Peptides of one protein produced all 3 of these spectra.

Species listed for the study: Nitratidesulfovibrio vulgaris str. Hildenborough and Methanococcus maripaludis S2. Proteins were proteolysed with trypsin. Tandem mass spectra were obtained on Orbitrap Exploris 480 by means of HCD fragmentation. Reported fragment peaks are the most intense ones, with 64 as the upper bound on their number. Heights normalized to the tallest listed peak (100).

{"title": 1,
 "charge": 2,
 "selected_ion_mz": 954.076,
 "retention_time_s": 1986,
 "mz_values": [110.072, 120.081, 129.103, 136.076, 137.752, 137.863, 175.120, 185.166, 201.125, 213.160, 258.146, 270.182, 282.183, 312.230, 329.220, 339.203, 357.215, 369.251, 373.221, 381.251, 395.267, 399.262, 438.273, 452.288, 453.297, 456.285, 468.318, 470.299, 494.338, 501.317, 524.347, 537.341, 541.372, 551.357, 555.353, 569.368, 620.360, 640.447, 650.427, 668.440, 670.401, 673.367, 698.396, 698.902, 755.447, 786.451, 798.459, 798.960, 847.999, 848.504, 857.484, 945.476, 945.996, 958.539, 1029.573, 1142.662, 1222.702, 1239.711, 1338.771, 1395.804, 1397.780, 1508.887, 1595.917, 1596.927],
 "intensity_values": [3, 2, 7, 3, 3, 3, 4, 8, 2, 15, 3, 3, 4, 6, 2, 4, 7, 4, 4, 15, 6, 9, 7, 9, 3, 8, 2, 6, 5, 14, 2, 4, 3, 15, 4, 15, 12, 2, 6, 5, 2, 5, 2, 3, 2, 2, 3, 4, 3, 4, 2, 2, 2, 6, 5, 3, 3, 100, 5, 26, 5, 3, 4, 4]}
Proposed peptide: IVVSIGVPLATAIGDKPTR
ID confidence: secure, 99%
Explained peaks: 1239.71 y12; 1395.80 y14; 213.16 b2; 569.37 b6; 551.36 b6-H2O; 381.25 b4-H2O; 501.32 y4; 620.36 y12++; 399.26 b4; 185.17 a2; 357.22 int VSIG; 312.23 b3; 958.54 y9; 650.43 b7-H2O; 494.34 b5-H2O; 1338.77 y13; 668.44 b7; 1029.57 y10; 673.37 y6; 1596.93 y16 M+1; 1595.92 y16; 282.18 int PLA; 848.50 y17++ M+1; 175.12 y1; 373.22 y3; 798.96 y16++ M+1; 541.37 a6; 258.15 int SIG; 798.46 y16++; 848.00 y17++; 1508.89 y15; 1142.66 y11; 270.18 int IGV; 201.13 int SI; 857.48 y8; 640.45 a7; 786.45 y7

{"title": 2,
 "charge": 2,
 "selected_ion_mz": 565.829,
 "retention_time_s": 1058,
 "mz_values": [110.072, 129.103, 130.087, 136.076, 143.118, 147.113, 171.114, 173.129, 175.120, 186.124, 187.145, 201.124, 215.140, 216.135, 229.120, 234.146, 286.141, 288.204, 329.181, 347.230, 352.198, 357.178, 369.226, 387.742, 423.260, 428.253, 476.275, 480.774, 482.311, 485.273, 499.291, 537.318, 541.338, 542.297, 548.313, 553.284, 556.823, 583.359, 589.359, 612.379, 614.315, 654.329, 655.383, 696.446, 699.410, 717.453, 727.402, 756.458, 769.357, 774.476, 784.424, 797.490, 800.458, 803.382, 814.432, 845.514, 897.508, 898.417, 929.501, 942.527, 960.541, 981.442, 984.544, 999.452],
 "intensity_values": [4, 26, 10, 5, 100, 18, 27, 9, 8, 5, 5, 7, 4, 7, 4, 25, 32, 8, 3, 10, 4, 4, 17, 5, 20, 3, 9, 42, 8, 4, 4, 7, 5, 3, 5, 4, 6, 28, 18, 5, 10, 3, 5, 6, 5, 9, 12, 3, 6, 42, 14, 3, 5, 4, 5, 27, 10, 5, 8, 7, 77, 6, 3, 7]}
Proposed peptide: GIDAGKLEISK
ID confidence: secure, 99%
Explained peaks: 143.12 a2; 960.54 y9; 480.77 y9++; 774.48 y7; 286.14 b3; 171.11 b2; 845.51 y8; 129.10 y1-H2O; 234.15 y2; 423.26 y8++; 147.11 y1; 589.36 y5; 784.42 b8; 347.23 y3; 897.51 b9; 130.09 y1-NH3; 476.28 y4; 717.45 y6; 173.13 int IS-CO; 537.32 y10++; 201.12 int IS; 942.53 y9-H2O; 216.14 y2-H2O; 556.82 precursor-H2O++; 186.12 int GK; 655.38 b7; 387.74 y7++; 357.18 b4; 229.12 int ID; 984.54 b10; 329.18 a4; 542.30 b6; 756.46 y7-H2O; 428.25 int GKLE
Looks chimeric with: GRNPQTDETITLPPR, charge 3, m/z 565.64; its peaks: 175.12 y1; 369.23 y3; 482.31 y4; 553.28 b5; 583.36 y5; 696.45 y6; 769.36 b7; 797.49 y7; 999.45 b9

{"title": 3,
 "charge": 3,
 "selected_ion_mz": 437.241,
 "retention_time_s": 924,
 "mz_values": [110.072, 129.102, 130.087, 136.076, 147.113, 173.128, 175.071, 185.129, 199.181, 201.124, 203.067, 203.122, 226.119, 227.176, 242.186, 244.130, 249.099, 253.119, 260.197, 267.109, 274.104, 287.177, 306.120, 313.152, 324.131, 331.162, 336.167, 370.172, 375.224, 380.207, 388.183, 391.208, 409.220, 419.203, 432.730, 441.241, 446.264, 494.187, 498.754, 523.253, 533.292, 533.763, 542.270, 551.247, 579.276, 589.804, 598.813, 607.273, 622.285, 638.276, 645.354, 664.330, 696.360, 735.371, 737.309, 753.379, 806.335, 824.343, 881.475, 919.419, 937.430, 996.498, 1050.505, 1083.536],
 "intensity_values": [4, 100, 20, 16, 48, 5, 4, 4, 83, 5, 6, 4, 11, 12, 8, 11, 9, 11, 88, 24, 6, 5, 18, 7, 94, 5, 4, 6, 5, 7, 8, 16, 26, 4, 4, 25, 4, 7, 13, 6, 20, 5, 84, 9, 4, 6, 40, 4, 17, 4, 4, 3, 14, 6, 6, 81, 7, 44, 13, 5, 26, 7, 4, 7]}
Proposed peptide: IISDKGYSADIK
ID confidence: secure, 99%
Explained peaks: 129.10 y1-H2O; 260.20 y2; 542.27 y10++; 199.18 a2; 753.38 y7; 147.11 y1; 598.81 y11++; 441.24 y8++; 130.09 y1-NH3; 533.29 y5; 136.08 immonium Y; 696.36 y6; 498.75 y9++; 881.48 y8; 227.18 b2; 244.13 int DK; 388.18 int SDKG; 242.19 y2-H2O; 1083.54 y10; 996.50 y9; 313.15 int SDK-H2O; 380.21 b7-H2O++; 735.37 y7-H2O; 274.10 int SAD; 589.80 y11-H2O++; 203.07 int SD; 375.22 y3; 331.16 int SDK; 201.12 int IS; 173.13 int IS-CO; 175.07 int SD-CO; 1050.51 b10; 446.26 y4; 432.73 b8++

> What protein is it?
NADP oxidoreductase, coenzyme F420-dependent (MMP1550, Q6LX04, Methanococcus maripaludis).

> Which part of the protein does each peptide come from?
IISDKGYSADIK (46-57), IVVSIGVPLATAIGDKPTR (95-113), GIDAGKLEISK (183-193).

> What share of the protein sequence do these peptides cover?
Together they cover 42 out of 223 residues (19%).